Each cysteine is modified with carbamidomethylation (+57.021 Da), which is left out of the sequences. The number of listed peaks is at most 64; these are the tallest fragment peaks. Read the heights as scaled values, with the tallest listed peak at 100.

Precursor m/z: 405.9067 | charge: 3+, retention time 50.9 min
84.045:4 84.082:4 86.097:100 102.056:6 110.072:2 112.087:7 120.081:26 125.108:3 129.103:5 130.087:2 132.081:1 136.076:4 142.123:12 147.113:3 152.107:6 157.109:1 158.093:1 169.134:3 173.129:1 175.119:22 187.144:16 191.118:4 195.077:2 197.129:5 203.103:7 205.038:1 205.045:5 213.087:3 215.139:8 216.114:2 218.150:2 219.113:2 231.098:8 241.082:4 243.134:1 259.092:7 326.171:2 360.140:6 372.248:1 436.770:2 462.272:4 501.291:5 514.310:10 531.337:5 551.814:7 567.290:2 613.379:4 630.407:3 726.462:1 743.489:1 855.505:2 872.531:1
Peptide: LTEELVSIRR
Reliability: confident, 99%
Modified residues: none | Monoisotopic mass: 1214.6983 Da | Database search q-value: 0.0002 | Observed mass: 1214.698 Da
Ions assigned:
175.119  y1+ +R
531.337  y4+ +SIR
630.407  y5+ +V
743.489  y6+ +L
372.248  y6++
872.531  y7+ +E
436.770  y7++
501.291  y8++ +E
551.814  y9++ +T
215.139  b2+ +LT
157.109  y1-H2O+
158.093  y1-NH3+
514.310  y4-NH3+
613.379  y5-NH3+
726.462  y6-NH3+
855.505  y7-NH3+
197.129  b2-H2O+
326.171  b3-H2O+
187.144  a2+
203.103  internal TE-CO
213.087  internal TE-H2O
231.098  internal TE
241.082  internal EE-H2O
243.134  internal EL
259.092  internal EE
360.140  internal TEE
84.045  immonium E-H2O
86.097  immonium L/I
102.056  immonium E
112.087  immonium R-NH3

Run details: Digestion was done with trypsin. MS/MS acquired on Q Exactive.